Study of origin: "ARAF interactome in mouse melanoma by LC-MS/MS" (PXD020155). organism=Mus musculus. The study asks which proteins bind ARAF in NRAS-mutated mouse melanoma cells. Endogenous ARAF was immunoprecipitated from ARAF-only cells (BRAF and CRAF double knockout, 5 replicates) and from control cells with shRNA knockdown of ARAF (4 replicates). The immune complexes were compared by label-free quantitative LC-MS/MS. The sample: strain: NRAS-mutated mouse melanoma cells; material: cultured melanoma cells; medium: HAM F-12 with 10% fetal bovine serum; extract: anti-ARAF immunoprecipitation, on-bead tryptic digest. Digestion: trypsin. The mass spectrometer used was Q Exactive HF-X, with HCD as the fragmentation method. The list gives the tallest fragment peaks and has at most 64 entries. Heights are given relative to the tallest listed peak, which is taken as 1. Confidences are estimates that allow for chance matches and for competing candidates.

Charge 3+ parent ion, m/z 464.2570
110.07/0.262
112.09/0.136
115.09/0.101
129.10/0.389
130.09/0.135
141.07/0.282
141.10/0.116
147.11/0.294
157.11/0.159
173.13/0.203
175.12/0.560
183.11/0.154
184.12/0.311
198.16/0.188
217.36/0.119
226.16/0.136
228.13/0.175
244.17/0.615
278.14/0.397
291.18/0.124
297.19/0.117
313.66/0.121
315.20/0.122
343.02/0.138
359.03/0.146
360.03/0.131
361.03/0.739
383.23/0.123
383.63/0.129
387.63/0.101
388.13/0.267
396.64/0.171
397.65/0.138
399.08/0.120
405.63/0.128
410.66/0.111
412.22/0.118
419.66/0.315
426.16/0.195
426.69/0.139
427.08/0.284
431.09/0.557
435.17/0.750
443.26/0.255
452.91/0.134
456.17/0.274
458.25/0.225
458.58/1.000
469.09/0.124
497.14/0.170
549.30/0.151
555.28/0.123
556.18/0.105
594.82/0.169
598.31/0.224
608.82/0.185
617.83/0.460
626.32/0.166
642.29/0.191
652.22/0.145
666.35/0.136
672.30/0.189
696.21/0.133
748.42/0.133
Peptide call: RHFNAPSHIRR
Confidence in the match: secure
Formula: C60H95N25O14
Monoisotopic mass: 1389.7490 Da
Precursor error: +0.1 ppm
Bonds covered: 6 of 10
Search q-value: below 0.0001
Observed mass: 1389.749 Da
Ion assignments:
Imm-H 110.07
Imm-R-NH3 112.09
y1-H2O 157.11
y1 175.12
b4^2 278.14
y4^2 291.18
b5^2 313.66
y6^2 383.23
y10^3 412.22
prec-H2O^3 458.25
prec-NH3^3 458.58
y9^2 549.30
b4 555.28
b10^2 608.82
y10^2 617.83
b5 626.32
y6-NH3 748.42